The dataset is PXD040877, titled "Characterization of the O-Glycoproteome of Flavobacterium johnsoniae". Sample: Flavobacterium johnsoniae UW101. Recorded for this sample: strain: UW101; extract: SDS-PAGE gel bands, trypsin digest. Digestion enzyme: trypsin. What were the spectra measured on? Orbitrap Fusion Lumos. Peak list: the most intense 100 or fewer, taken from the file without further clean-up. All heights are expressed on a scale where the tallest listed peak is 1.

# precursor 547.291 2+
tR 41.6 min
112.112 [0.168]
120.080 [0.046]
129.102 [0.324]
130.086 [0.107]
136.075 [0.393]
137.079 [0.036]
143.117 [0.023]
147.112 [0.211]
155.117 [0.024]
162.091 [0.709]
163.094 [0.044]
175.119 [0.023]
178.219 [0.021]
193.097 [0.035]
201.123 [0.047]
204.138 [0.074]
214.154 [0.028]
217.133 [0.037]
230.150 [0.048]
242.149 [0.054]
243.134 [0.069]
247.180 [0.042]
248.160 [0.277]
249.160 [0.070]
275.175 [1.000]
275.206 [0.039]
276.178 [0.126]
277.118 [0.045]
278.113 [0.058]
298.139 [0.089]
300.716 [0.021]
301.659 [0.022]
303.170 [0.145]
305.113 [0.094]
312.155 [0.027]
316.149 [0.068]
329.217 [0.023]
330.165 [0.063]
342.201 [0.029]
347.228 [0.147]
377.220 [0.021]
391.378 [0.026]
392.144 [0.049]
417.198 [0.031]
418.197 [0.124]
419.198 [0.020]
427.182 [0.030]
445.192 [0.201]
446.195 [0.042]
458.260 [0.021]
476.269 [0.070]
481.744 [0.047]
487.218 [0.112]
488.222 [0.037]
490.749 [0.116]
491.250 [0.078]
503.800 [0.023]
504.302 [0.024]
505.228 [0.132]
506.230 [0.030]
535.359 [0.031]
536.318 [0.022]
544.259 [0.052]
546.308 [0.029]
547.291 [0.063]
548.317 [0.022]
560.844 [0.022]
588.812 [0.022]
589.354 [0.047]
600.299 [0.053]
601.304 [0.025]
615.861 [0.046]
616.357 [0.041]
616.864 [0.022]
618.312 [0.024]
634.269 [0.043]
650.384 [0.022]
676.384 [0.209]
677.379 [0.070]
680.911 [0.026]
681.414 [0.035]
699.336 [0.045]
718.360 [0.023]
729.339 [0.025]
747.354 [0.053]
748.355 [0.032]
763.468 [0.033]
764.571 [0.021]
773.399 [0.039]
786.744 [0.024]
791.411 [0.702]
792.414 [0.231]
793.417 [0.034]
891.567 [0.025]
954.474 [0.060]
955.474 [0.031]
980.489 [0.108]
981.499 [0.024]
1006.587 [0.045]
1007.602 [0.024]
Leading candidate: [Delta:H(2)C(2)]-IYDSLEVTK (prob. 0.85)
Mods: an acetaldehyde adduct on the N-terminus
Calculated monoisotopic mass: 1092.5703 Da
Intensity explained: 68%
Bonds covered: 8 of 8
Ions assigned: 112.112 a1; 129.102 y1-H2O; 130.086 y1-NH3; 136.075 immonium Y; 137.079 immonium Y 13C; 147.112 y1; 201.123 int(SL); 230.150 y2-H2O; 243.134 int(LE); 248.160 y2; 249.160 y2 13C; 275.175 a2; 276.178 a2 13C; 298.139 int(DSL-H2O); 303.170 b2; 312.155 int(SLE-H2O); 316.149 int(DSL); 329.217 y3-H2O; 330.165 int(SLE); 342.201 int(LEV); 347.228 y3; 418.197 b3; 419.198 b3 13C; 445.192 int(DSLE); 446.195 int(DSLE) 13C; 458.260 y4-H2O; 476.269 y4; 487.218 b4-H2O; 488.222 b4-H2O 13C; 505.228 b4; 506.230 b4 13C; 547.291 p²⁺; 589.354 y5; 600.299 b5-H2O; 601.304 b5-H2O 13C; 618.312 b5; 676.384 y6; 729.339 b6-H2O; 747.354 b6; 748.355 b6 13C; 773.399 y7-H2O; 791.411 y7; 792.414 y7 13C; 793.417 y7 13C2; 954.474 y8; 955.474 y8 13C